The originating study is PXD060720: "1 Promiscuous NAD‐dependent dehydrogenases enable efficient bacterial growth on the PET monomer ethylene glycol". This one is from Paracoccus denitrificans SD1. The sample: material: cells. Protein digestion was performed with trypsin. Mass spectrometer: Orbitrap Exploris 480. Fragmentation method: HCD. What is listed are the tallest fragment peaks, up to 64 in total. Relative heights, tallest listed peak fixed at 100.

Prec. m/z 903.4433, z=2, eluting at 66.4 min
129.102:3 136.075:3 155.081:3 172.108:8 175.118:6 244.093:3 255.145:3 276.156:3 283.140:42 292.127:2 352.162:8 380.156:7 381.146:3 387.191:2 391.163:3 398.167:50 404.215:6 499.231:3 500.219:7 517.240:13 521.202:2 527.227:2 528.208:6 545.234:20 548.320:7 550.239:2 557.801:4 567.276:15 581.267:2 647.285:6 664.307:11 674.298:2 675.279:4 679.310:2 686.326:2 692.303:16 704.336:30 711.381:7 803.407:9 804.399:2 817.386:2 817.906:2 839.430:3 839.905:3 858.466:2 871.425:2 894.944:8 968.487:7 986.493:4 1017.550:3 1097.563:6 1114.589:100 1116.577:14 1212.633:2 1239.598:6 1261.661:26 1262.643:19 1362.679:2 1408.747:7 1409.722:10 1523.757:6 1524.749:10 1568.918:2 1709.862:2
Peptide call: PGQDFFPLTVHYQEK - almost certain, 99%
PTMs: none; Calculated monoisotopic mass: 1804.8784 Da; Precursor mass error: -3.5 ppm; Cleavages seen: 11 of 14; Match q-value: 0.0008; Precursor neutral mass: 1804.872 Da; Order taken from the database: P1-G2, L8-T9, E14-K15
Ion assignments:
  129.10 y_1-H2O
  136.08 imm(Y)
  155.08 b_2
  244.09 int(QD)
  255.15 a_3
  276.16 y_2
  283.14 b_3
  292.13 int(YQ)
  380.16 b_4-H2O
  381.15 b_4-NH3
  387.19 y_3-NH3
  391.16 int(QDF)
  398.17 b_4
  404.22 y_3
  517.24 a_5
  527.23 b_5-H2O
  528.21 b_5-NH3
  545.23 b_5
  548.32 int(PLTVH)
  557.80 y_9(2+)
  567.28 y_4
  664.31 a_6
  674.30 b_6-H2O
  675.28 b_6-NH3
  686.33 y_5-H2O
  692.30 b_6
  704.34 y_5
  711.38 int(PLTVHY)
  803.41 y_6
  817.91 y_13-NH3(2+)
  894.94 precursor-NH3(2+)
  1017.55 y_8
  1097.56 y_9-NH3
  1114.59 y_9
  1239.60 b_11
  1261.66 y_10
  1408.75 y_11
  1523.76 y_12
  1524.75 y_12 iso1